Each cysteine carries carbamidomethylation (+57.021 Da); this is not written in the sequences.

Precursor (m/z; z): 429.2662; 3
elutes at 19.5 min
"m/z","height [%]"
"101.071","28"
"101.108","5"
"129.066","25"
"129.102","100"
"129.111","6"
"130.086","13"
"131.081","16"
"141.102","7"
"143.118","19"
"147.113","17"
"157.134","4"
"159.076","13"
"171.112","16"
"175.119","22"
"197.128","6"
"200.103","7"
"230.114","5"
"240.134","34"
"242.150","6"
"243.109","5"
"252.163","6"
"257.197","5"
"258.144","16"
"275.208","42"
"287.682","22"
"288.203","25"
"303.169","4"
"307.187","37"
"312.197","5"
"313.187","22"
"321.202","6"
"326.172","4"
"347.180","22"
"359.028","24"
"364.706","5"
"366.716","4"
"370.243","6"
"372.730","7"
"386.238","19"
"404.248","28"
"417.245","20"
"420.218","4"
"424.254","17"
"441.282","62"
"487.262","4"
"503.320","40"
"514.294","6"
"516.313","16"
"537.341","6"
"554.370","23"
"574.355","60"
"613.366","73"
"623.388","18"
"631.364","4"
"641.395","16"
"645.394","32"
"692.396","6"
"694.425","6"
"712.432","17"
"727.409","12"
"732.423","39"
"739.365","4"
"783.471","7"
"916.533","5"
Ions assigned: Imm-Q at 101.071, a1 at 101.108, y1-H2O at 129.102, y1-NH3 at 130.086, internal-SA-CO at 131.081, internal-AV-CO at 143.118, y1 at 147.113, internal-SA at 159.076, internal-AV at 171.112, internal-QA at 200.103, internal-SAA at 230.114, internal-EK-H2O at 240.134, internal-LQ at 242.150, y4(2+) at 252.163, y2-H2O at 257.197, internal-EK at 258.144, y2 at 275.208, y5(2+) at 287.682, b6-H2O(2+) at 312.197, internal-LQA at 313.187, b6(2+) at 321.202, y7(2+) at 366.716, b3 at 370.243, y3-H2O at 386.238, y3 at 404.248, b4-NH3 at 424.254, b4 at 441.282, y4 at 503.320, y10-NH3(2+) at 514.294, b5-NH3 at 537.341, b5 at 554.370, y5 at 574.355, b6-H2O at 623.388, b6 at 641.395, y6 at 645.394, b7-H2O at 694.425, b7 at 712.432, y7 at 732.423, b8 at 783.471, y9 at 916.533
Peptide matches:
* KLQALSAAVEKK (99%)
Chemical formula: C57H104N16O17; Calculated mass: 1284.7765 Da; Explained intensity: 70%; Bonds covered: 9 of 11; Taxon: Homo sapiens; Order not shown by the fragments: K1-Q3

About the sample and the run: The sample originates from Homo sapiens. Conditions of this sample: material: ejaculated spermatozoa. For digestion, trypsin was used. Fragmentation used: HCD.